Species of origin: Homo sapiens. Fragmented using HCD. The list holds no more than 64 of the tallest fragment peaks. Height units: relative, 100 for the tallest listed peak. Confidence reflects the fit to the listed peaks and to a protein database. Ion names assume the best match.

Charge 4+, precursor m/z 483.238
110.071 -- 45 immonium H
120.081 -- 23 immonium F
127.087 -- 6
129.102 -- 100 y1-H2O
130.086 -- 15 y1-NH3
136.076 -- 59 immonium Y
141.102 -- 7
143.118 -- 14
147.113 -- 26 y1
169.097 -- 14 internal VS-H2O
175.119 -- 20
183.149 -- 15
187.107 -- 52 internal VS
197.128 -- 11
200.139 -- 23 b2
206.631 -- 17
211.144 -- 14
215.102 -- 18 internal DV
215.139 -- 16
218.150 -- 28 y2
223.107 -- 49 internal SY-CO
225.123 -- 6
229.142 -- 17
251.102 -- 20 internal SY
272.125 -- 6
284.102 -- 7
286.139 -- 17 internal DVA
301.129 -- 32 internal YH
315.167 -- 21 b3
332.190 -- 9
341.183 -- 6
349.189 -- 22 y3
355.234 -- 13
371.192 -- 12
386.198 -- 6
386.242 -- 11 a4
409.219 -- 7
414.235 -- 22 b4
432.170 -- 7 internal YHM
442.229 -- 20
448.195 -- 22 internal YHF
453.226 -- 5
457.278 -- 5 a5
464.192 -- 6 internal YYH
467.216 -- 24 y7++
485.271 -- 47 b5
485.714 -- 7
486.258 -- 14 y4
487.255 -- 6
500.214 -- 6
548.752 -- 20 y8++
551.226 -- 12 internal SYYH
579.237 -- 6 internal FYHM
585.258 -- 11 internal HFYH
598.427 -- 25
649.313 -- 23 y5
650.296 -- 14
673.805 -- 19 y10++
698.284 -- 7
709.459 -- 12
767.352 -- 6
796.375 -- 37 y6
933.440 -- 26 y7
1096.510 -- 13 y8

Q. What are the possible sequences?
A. AKDVAVSYYHFYHMAK
Chance of being right: 99%

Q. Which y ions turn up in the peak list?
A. y1, y2, y3, y4, y5, y6, y7, y8 and y10.

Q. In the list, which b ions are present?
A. b2, b3, b4 and b5.

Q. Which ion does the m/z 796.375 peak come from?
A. At m/z 796.375 the ion is y6, which denotes the last 6 residues (FYHMAK), charge 1+.